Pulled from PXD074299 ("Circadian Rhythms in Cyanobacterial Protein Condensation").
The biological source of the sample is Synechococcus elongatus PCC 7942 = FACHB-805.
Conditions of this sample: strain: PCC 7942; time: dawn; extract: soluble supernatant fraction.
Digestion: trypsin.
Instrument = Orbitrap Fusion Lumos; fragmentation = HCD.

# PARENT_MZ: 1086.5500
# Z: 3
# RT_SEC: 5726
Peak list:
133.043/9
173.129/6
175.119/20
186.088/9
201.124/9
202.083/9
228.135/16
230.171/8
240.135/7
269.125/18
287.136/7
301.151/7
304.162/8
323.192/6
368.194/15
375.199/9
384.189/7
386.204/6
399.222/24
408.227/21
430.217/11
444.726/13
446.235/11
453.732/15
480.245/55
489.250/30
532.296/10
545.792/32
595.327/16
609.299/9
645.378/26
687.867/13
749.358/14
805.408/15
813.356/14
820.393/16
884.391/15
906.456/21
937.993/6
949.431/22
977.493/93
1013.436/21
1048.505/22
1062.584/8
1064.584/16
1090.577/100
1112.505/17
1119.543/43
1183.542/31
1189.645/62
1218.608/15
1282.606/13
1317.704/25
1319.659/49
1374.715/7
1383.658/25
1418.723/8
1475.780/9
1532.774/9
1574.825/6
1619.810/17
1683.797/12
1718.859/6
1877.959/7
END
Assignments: 175.119 (y1+ +R) | 304.162 (y2+ +E) | 375.199 (y3+ +A) | 446.235 (y4+ +A) | 609.299 (y5+ +Y) | 813.356 (y7+ +GM[+15.9949]) | 884.391 (y8+ +A) | 1013.436 (y9+ +E) | 1112.505 (y10+ +V) | 1183.542 (y11+ +A) | 1282.606 (y12+ +V) | 1383.658 (y13+ +T) | 1683.797 (y16+ +SNV) | 532.296 (b4+) | 645.378 (b5+ +L) | 805.408 (b6+ +C[+57.0215]) | 906.456 (b7+ +T) | 977.493 (b8+ +A) | 1090.577 (b9+ +I) | 1189.645 (b10+ +V) | 1317.704 (b11+ +Q) | 1374.715 (b12+ +G) | 1475.780 (b13+ +T) | 287.136 (y2-NH3+) | 749.358 (y7-CH4SO+) | 820.393 (y8-CH4SO+) | 949.431 (y9-CH4SO+) | 1048.505 (y10-CH4SO+) | 1119.543 (y11-CH4SO+) | 1319.659 (y13-CH4SO+) | 1418.723 (y14-CH4SO+) | 1532.774 (y15-CH4SO+) | 1619.810 (y16-CH4SO+) | 1718.859 (y17-CH4SO+) | 1218.608 (y24-NH3++) | 1062.584 (a9+) | 173.129 (int. TV-CO) | 186.088 (int. QG) | 201.124 (int. TV) | 202.083 (int. SN) | 228.135 (int. VQ) | 301.151 (int. VSN) | 386.204 (int. VQGT) | 399.222 (int. VAVE) | 133.043 (C(cam) immonium) | 230.171 (tag ion)
Suggested sequence: [+229.1629]-TGSGLC[+57.0215]TAIVQGTVSNVTVAVEAGM[+15.9949]YAAER
Confidence: firm
Modifications: a TMT 6/10/11-plex tag on the N-terminus, carbamidomethylation on C6 and oxidation on M25
Monoisotopic mass: 3256.6271 Da
Explained intensity: 76%
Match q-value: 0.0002
Observed mass: 3256.628 Da
Residues whose order the peaks leave open: T1-G4, S15-V17, G24-M25